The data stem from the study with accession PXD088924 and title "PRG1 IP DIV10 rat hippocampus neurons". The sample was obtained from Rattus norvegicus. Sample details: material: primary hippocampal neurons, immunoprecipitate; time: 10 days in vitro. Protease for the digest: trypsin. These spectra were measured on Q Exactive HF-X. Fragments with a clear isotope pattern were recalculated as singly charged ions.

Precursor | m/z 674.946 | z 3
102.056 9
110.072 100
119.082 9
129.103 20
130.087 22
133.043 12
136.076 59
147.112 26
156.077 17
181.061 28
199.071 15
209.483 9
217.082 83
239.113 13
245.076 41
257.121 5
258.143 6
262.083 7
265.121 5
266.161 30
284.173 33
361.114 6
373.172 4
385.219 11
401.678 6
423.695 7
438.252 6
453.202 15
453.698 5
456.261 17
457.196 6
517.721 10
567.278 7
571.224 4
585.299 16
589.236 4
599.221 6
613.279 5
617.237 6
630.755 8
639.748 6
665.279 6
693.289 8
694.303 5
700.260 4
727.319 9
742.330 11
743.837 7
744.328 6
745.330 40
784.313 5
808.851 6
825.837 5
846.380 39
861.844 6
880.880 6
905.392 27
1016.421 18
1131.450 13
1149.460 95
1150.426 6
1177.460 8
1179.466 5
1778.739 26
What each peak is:
110.072: H immonium
1149.460: a9
217.082: a2
136.076: Y immonium
245.076: b2
745.330: y6
846.380: y7
284.173: y2
266.161: y2-H2O
147.112: y1
1778.739: y14
130.087: y1-NH3
129.103: y1-H2O
456.261: y4
585.299: y5
239.113: TH internal
133.043: C(cam) immonium
385.219: y3
102.056: E immonium
727.319: y6-H2O
693.289: b5
630.755: b10-H2O 2+
1177.460: b9
423.695: y7 2+
743.837: y12 2+
567.278: y5-H2O
438.252: y4-H2O
880.880: y14-H2O 2+
639.748: b10 2+
265.121: YT internal
373.172: y6 2+
589.236: b9 2+
Sequences that fit:
* DEYERHN[-17.0265]SYTC[+57.0215]EATHK (70%)
Observed mass: 2021.816 Da